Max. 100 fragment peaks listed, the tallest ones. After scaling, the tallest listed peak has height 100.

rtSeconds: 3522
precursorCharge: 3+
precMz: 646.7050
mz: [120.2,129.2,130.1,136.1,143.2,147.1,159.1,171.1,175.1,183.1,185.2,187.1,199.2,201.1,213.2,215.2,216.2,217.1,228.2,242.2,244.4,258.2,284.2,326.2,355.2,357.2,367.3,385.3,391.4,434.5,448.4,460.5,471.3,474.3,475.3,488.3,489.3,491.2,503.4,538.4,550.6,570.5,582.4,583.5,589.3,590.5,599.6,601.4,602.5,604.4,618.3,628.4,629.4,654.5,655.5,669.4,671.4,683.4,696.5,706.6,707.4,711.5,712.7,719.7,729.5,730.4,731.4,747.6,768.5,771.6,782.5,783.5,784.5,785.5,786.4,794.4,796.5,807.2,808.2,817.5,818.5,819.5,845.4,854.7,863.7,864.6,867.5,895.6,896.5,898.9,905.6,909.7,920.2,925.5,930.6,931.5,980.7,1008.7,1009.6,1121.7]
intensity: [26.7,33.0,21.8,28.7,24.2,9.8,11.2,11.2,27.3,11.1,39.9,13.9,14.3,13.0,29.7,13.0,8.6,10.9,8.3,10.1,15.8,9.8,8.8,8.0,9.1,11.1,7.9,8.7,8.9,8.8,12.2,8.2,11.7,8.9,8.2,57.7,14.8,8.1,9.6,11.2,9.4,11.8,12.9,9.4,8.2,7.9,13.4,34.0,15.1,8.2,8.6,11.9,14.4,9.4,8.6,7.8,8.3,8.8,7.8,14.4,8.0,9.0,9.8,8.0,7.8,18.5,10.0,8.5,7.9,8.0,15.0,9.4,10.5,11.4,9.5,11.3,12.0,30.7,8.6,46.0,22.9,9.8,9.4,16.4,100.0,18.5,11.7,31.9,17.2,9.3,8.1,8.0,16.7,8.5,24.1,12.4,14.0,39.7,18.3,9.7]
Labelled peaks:
863.7: y15(2+)
488.3: y4
817.5: y7
185.2: a2
1008.7: b9
601.4: y5
895.6: b8
807.2: y14(2+)
213.2: b2
175.1: y1
930.6: y8
818.5: y7 M+1
730.4: y6
1009.6: b9 M+1
896.5: b8 M+1
920.2: y16(2+)
602.5: y5 M+1
782.5: b7
489.3: y4 M+1
931.5: y8 M+1
448.4: b8(2+)
731.4: y6 M+1
1121.7: b10
783.5: b7 M+1
771.6: y13(2+)
326.2: b3
669.4: b12(2+)
Candidate: VLLANRDILLSELPTDR
Match probability: 99%
Molecular formula: C85H148N24O27 | Mass error: -0.7 ppm | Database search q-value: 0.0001 | Measured neutral mass: 1937.093 Da | Order not shown by the fragments: N5-D7, P14-D16

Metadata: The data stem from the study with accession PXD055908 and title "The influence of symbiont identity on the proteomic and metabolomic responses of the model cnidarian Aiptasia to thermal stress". The sample was sourced from Exaiptasia diaphana. Conditions of this sample: material: host tissue fraction (symbionts removed). Protease for the digest: trypsin. Acquisition: HCD on Orbitrap Fusion Lumos. MS2 resolution: low (0.5 m/z tolerance).